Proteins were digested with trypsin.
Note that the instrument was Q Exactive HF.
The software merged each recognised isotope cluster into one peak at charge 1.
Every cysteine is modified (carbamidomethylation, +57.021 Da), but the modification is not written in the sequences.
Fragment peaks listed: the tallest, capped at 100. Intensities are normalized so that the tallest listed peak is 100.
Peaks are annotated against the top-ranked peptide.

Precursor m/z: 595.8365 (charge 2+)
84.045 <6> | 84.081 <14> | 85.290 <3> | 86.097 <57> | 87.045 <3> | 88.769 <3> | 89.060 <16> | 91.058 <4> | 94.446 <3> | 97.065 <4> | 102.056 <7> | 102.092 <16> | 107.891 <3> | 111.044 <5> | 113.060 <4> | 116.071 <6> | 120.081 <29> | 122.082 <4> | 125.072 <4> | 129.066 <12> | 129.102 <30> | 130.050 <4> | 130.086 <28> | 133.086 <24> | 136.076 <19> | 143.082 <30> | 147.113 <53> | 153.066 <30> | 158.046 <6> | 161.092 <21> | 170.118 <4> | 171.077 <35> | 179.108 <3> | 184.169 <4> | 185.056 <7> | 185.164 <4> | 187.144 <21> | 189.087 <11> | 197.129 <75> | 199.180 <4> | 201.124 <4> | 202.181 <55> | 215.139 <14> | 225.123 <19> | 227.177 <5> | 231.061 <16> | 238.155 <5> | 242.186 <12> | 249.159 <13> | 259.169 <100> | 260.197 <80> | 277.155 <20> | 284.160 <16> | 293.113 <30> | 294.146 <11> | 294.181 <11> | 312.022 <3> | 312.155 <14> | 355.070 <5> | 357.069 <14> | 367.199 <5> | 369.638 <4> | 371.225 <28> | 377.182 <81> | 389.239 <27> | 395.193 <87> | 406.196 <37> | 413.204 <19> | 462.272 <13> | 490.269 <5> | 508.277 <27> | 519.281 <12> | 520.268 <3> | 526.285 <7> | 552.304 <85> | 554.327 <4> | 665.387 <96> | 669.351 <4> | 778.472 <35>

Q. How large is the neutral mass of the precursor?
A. Mass (neutral) 1189.658 Da, computed as (m/z − 1.00728) × 2.

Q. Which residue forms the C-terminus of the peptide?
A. Lysine, i.e. K.

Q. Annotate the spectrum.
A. 147.113 [y1 +K], 260.197 [y2 +L], 389.239 [y3 +E], 552.304 [y4 +Y], 665.387 [y5 +L], 778.472 [y6 +L], 225.123 [b2 +[-17.0265]-QI], 312.155 [b3 +S], 413.204 [b4 +T], 526.285 [b5 +L], 129.102 [y1-H2O], 130.086 [y1-NH3], 242.186 [y2-H2O], 371.225 [y3-H2O], 294.146 [b3-H2O], 395.193 [b4-H2O], 508.277 [b5-H2O], 84.045 [a1], 197.129 [a2], 284.160 [a3], 161.092 [ST-CO internal], 171.077 [ST-H2O internal], 187.144 [TL-CO internal], 189.087 [ST internal], 199.180 [LL-CO internal], 201.124 [IS internal], 215.139 [TL internal], 227.177 [LL internal], 249.159 [LY-CO internal], 277.155 [LY internal], 293.113 [YE internal], 406.196 [LYE internal], 519.281 [LLYE internal], 84.081 [immonium K-NH3], 86.097 [immonium L/I], 102.056 [immonium E], 136.076 [immonium Y]

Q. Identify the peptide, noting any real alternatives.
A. [-17.0265]-QISTLLYELK
Confidence: very high
Not ruled out: none close

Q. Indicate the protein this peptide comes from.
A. 3-ketoacyl-CoA thiolase (BJF96_g2955, A0A2J8E927), residues 381 to 390.

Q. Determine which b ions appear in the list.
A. b2, b3, b4 and b5.

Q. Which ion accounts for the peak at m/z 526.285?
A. The peak at m/z 526.285 is the ion b5, which here means the first 5 residues (QISTL), charge 1+.

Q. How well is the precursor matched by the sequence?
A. From the calculated m/z, 595.8370, an error of -0.8 ppm follows.